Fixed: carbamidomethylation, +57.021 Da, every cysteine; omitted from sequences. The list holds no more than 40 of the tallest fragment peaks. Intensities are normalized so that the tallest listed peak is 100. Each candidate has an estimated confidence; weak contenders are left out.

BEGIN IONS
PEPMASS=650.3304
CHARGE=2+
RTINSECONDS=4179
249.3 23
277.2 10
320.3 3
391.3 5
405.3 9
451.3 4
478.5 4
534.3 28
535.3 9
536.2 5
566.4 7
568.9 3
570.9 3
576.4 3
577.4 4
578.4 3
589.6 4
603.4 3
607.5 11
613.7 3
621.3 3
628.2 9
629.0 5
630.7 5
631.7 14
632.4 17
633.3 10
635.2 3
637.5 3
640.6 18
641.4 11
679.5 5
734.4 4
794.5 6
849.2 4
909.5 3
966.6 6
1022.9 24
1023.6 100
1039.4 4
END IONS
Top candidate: YIGGDDIDALNK[Label:13C(6)] [almost certain]
PTMs: a heavy SILAC label on K12
Elemental formula: C50[13C]6H88N14O21
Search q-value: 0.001
Taxon: Saccharomyces cerevisiae
Precursor neutral mass: 1298.646 Da
Order not shown by the fragments: A9-K12
Annotated peaks: 249.3 [a2 or y2-H2O], 277.2 [b2], 391.3 [b4], 451.3 [y4], 566.4 [y5], 568.9 [y11++], 603.4 [b6-H2O], 621.3 [b6], 679.5 [y6], 734.4 [b7], 794.5 [y7], 909.5 [y8], 966.6 [y9], 1023.6 [y10]

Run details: Sample origin: Saccharomyces cerevisiae. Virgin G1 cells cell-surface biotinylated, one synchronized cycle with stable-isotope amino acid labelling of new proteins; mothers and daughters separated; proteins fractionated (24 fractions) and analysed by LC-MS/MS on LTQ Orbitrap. Sample details: run type: fraction series; material: daughter cells; time: one synchronized cell cycle from virgin G1 cells; fraction: 2. Protein cleavage by trypsin. The data come from LTQ Orbitrap. Expect fragment mass errors of up to 0.5 m/z.